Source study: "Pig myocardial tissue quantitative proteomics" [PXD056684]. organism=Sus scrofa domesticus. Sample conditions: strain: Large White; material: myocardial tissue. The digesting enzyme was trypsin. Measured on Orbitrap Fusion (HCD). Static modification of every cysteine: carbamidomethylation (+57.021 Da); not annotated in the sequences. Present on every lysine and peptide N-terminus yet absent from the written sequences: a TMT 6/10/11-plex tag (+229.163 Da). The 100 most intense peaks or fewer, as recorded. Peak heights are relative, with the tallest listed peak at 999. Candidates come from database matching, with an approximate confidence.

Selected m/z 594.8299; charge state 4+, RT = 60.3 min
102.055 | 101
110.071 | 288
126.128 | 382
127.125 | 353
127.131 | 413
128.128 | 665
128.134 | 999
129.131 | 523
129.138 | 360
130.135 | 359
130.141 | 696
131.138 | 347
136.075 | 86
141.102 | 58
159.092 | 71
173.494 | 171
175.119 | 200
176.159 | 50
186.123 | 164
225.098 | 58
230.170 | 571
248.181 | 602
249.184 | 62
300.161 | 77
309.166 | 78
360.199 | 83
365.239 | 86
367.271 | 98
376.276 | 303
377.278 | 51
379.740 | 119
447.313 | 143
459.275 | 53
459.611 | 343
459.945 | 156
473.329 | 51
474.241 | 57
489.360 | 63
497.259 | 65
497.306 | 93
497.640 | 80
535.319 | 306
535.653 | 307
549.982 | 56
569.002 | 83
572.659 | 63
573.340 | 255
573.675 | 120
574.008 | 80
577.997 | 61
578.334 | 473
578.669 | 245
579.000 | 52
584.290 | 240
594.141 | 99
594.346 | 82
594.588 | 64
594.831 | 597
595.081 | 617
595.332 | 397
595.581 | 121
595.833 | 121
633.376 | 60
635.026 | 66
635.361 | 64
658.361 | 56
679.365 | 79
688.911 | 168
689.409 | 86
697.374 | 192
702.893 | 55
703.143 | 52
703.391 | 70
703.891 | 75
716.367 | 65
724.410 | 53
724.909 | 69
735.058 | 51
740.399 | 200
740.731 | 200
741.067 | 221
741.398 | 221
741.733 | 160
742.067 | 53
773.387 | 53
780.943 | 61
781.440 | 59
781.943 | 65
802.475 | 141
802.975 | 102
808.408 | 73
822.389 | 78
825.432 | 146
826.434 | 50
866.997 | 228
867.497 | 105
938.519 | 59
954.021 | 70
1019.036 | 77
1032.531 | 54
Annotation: y1 at 376.28; y2 2+ at 367.27; y9 2+ at 724.41; y13 3+ at 635.03; b2 at 474.24; b4 at 658.36; b5 at 773.39; b13 2+ at 822.39; parent 4+ at 594.83; immonium E at 102.06; whole tag at 230.17; tag reporter at 126.13; tag reporter at 127.13; tag reporter at 127.13; tag reporter at 128.13; tag reporter at 128.13; tag reporter at 129.13; tag reporter at 129.14; tag reporter at 130.14; tag reporter at 130.14; tag reporter at 131.14; y1 isotope at 377.28; parent 4+ isotope at 595.08; parent 4+ 2nd isotope at 595.33; parent 4+ 3rd isotope at 595.58; y13 3+ isotope at 635.36; y9 2+ isotope at 724.91
Match: EN[+0.9840]ALDRAEQAEADKK [40%] or EN[+0.9840]AIDRAEQAEADKK [40%]
The I/L forms fit the peaks equally well.